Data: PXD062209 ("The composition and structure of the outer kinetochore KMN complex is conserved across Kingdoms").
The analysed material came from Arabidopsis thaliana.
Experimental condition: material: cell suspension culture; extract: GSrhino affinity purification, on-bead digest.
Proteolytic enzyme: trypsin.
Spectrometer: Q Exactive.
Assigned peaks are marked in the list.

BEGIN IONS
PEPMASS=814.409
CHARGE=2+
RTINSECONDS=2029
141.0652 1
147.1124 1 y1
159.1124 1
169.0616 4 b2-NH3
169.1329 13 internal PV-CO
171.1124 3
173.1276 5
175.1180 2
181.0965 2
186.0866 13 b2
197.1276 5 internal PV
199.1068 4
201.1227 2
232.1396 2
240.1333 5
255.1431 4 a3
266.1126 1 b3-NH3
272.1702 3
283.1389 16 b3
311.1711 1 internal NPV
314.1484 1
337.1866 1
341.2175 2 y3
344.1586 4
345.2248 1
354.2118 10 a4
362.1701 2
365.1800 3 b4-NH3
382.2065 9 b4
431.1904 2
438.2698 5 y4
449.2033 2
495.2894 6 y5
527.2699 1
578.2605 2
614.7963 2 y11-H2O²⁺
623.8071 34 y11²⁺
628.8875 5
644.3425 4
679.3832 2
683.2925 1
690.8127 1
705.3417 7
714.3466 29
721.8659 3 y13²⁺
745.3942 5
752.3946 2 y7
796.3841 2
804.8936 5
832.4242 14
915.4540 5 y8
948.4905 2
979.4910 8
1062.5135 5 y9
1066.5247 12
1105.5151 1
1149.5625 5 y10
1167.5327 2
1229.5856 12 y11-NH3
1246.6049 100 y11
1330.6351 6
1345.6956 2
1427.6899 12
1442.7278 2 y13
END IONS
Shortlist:
1) ANPVPSFYQEGPPPK (secure)
Modifications: none
Calculated monoisotopic mass: 1626.8042 Da
Share of listed intensity explained: 61%
Cleavages seen: 11 of 14
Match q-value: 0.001
Observed mass: 1626.803 Da
Residues the ladder does not order: A1-N2, Q9-E10